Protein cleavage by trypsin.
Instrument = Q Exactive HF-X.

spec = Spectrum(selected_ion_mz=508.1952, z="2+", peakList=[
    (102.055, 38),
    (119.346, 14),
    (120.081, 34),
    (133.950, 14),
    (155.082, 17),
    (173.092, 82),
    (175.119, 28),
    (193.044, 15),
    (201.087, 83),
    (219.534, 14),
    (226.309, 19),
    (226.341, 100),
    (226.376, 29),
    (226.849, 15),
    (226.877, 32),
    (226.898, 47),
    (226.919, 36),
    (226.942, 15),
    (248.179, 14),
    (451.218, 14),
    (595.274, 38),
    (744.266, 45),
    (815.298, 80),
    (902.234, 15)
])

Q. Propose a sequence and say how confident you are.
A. AEAC(mmts)GTLC(mmts)R - 99%

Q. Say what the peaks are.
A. 102.055 [imm(E)], 173.092 [a2], 175.119 [y1], 201.087 [b2], 595.274 [y5], 744.266 [y6], 815.298 [y7]

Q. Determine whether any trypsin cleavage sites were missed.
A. No site was missed.

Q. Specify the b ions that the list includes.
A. b2.

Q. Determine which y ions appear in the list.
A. y1, y5, y6 and y7.

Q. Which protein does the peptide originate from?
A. Ral GTPase-activating protein subunit beta (RALGAPB, Q86X10), residues 514 to 522.